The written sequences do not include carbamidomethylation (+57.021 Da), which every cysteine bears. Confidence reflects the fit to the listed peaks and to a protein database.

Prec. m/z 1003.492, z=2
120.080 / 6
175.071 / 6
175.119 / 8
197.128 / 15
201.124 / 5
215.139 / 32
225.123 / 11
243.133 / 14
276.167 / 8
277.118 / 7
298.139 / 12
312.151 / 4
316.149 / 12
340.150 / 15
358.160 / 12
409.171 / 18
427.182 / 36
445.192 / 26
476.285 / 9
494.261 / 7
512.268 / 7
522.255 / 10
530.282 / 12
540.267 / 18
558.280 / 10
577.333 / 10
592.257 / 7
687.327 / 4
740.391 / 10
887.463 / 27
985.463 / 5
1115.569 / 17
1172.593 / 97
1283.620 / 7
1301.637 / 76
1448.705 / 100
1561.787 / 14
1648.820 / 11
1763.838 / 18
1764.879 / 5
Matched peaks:
| m/z | ion |
|---|---|
| 175.119 | y1 +R |
| 276.167 | y2 +T |
| 476.285 | y4 +SI |
| 577.333 | y5 +T |
| 740.391 | y6 +Y |
| 887.463 | y7 +F |
| 1115.569 | y9 +ID |
| 1172.593 | y10 +G |
| 1301.637 | y11 +E |
| 1448.705 | y12 +F |
| 1561.787 | y13 +L |
| 1648.820 | y14 +S |
| 1763.838 | y15 +D |
| 243.133 | b2 +EI |
| 358.160 | b3 +D |
| 445.192 | b4 +S |
| 558.280 | b5 +L |
| 985.463 | y8-NH3 |
| 1283.620 | y11-H2O |
| 225.123 | b2-H2O |
| 340.150 | b3-H2O |
| 427.182 | b4-H2O |
| 540.267 | b5-H2O |
| 215.139 | a2 |
| 530.282 | a5 |
| 201.124 | int SL |
| 277.118 | int FE |
| 298.139 | int IDS-H2O |
| 316.149 | int IDS |
| 120.080 | F immonium |
Candidate sequences:
- EIDSLFEGIDFYTSITR (99%)
Mods: none
Calculated mass: 2004.9680 Da
Share of listed intensity explained: 88%
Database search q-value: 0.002
Protein match: Heat shock 70 kDa protein 1A (HSPA1A, P0DMV8)
Stretches of unproven order: E1-I2, I9-D10, S14-I15

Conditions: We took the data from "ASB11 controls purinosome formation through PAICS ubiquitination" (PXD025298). Sample origin: Homo sapiens. Conditions of this sample: material: kidney cells; treatment: proteasome inhibitor MG132; dose: 1 mM; time: 16 hours; medium: SILAC DMEM with 10% dialyzed fetal bovine serum; extract: K-ε-GG ubiquitin remnant peptide enrichment; method: SILAC (heavy Arg10/Lys6 vs light), Orbitrap Elite; silac mix: ASB11 overexpression (heavy) vs empty vector (light). The protease used was trypsin. The technique used to fragment the peptides was HCD.